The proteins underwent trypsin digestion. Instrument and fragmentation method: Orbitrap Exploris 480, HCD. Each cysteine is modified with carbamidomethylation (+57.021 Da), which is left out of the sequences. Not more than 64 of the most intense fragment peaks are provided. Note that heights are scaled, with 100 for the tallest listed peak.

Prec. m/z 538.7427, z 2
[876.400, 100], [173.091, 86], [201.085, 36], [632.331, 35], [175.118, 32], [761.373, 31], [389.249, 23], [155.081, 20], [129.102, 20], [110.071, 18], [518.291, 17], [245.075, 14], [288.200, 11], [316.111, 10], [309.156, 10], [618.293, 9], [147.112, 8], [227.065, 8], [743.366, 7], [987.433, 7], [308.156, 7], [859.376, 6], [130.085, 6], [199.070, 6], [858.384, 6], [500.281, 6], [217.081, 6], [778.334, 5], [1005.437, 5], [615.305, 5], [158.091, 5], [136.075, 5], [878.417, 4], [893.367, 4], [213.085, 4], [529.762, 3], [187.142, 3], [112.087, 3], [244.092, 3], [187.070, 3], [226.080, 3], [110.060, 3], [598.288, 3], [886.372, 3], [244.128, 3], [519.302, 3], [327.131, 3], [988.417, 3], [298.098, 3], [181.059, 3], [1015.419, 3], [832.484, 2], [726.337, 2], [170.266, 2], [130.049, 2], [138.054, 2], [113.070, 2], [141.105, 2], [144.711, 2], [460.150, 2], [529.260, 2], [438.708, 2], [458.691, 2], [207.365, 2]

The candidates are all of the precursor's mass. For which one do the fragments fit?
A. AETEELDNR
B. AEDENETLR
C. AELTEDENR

Result: B, AEDENETLR. Matched ions (b and y): 5 for A, 11 for B and 5 for C.

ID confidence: almost certain
Labelled peaks:
112.09: Imm-R-NH3
158.09: y1-NH3+
173.09: a2+
175.12: y1+
201.09: b2+
217.08: ED-CO internal
226.08: EN-H2O internal
227.07: ED-H2O internal
244.09: EN internal
245.08: ED internal
288.20: y2+
298.10: b3-H2O+
308.16: y5-NH3++
316.11: b3+
389.25: y3+
438.71: y7++
500.28: y4-H2O+
518.29: y4+
615.31: y5-NH3+
632.33: y5+
743.37: y6-H2O+
761.37: y6+
858.38: y7-H2O+
859.38: y7-NH3+
876.40: y7+
987.43: y8-H2O+
988.42: y8-NH3+
1005.44: y8+